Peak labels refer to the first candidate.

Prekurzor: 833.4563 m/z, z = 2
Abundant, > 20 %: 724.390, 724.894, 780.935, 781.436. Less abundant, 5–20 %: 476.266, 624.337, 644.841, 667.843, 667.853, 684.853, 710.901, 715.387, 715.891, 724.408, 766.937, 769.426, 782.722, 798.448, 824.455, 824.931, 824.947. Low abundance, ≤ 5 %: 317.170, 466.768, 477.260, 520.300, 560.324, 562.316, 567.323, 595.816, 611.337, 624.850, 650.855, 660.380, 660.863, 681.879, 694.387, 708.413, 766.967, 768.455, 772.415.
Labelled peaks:
ion	m/z
y5+	520.300
y14++	769.426
b5+	476.266
b12++	624.337
b13++	667.853
b14++	724.390
b15++	780.935
b14-H2O++	715.387
b14-NH3++	715.891
b15-NH3++	772.415
p-H2O++	824.455
p-NH3++	824.947
b14++ isotope	724.894
b15++ isotope	781.436
Peptide call: AGPHIKRGNNTTSLLS
Conf.: 90%
Monoisotopic mass: 1664.8958 Da
Error: +1.3 ppm
Matched intensity: 76%
Neutral mass: 1664.898 Da
Residues whose order the peaks leave open: A1-G2, P3-I5, K6-T11

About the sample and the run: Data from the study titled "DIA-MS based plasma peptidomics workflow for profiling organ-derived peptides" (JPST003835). The origin of the sample is Mus musculus. Conditions of this sample: material: kidney; extract: endogenous peptide extract. Digestion protocol: none (no protease). The mass spectrometer used for acquisition was timsTOF HT.